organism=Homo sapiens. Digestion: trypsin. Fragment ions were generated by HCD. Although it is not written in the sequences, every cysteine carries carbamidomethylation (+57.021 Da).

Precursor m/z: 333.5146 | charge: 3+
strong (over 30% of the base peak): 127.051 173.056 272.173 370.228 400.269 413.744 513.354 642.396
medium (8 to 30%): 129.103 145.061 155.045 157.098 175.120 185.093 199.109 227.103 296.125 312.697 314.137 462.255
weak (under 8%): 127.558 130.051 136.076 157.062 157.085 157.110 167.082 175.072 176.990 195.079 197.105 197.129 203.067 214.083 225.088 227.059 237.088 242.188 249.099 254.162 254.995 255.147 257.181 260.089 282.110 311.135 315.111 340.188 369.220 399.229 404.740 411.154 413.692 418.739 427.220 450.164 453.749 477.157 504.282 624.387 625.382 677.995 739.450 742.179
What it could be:
  GDSPELKPR (confidence 0.99)
Formula: C42H71N13O15 | Calculated mass: 997.5193 Da | Precursor mass error: +2.7 ppm | Matched intensity: 73% | Bond coverage: 7 of 8 | Protein: Disabled homolog 2-interacting protein (DAB2IP, Q5VWQ8) | Protein positions: 976-984 | Order not fixed by the main ion series: G1-D2
Assignments: 175.12: y1; 272.17: y2; 400.27: y3; 513.35: y4; 257.18: y4++; 642.40: y5; 739.45: y6; 370.23: y6++; 413.74: y7++; 173.06: b2; 260.09: b3; 157.11: y1-H2O; 254.16: y2-H2O; 255.15: y2-NH3; 624.39: y5-H2O; 312.70: y5-H2O++; 404.74: y7-H2O++; 462.26: y8-H2O++; 155.05: b2-H2O; 145.06: a2; 157.10: int SP-CO; 167.08: int SP-H2O; 175.07: int DS-CO; 185.09: int SP; 199.11: int PE-CO; 203.07: int DS; 227.10: int PE; 242.19: int LK; 296.13: int SPE-H2O; 314.14: int SPE; 340.19: int PEL; 427.22: int SPEL